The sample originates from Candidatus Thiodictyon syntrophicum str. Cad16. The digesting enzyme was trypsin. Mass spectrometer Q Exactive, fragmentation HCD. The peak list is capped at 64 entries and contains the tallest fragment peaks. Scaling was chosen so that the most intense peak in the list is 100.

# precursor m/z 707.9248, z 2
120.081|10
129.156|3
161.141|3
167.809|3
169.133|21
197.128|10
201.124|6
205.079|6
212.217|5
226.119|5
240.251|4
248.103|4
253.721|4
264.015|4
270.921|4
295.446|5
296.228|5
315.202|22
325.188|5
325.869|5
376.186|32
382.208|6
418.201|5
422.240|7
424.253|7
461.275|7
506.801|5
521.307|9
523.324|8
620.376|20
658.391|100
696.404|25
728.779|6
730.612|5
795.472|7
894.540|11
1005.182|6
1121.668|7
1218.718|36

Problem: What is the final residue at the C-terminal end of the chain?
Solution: K = lysine.

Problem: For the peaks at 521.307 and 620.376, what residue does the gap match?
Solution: The gap is 99.069, which matches valine (V), residue mass 99.068.

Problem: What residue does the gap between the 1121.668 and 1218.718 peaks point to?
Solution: For a gap of 97.050, the match is proline (P), with residue mass 97.053.

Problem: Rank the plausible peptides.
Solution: VPPGAVVVPGNLPAK
Posterior probability: 99%

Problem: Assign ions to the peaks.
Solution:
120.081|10 ?
129.156|3 ?
161.141|3 ?
167.809|3 ?
169.133|21 a2
197.128|10 b2
201.124|6 y2-NH3
205.079|6 ?
212.217|5 ?
226.119|5 int. PGA
240.251|4 ?
248.103|4 ?
253.721|4 ?
264.015|4 ?
270.921|4 ?
295.446|5 ?
296.228|5 ?
315.202|22 y3
325.188|5 int. NLP
325.869|5 ?
376.186|32 ?
382.208|6 int. PGNL
418.201|5 ?
422.240|7 b5
424.253|7 int. PGAVV
461.275|7 ?
506.801|5 ?
521.307|9 b6
523.324|8 int. PGAVVV
620.376|20 b7
658.391|100 y14++
696.404|25 y7
728.779|6 ?
730.612|5 ?
795.472|7 y8
894.540|11 y9
1005.182|6 ?
1121.668|7 y12
1218.718|36 y13

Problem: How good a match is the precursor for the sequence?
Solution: Using the theoretical m/z of 707.9245, one obtains an error of +0.5 ppm.

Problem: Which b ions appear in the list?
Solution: b2, b5, b6 and b7.

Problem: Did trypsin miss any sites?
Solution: No.

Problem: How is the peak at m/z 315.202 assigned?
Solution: That peak, m/z 315.202, is y3: the last 3 residues (PAK), charge 1+.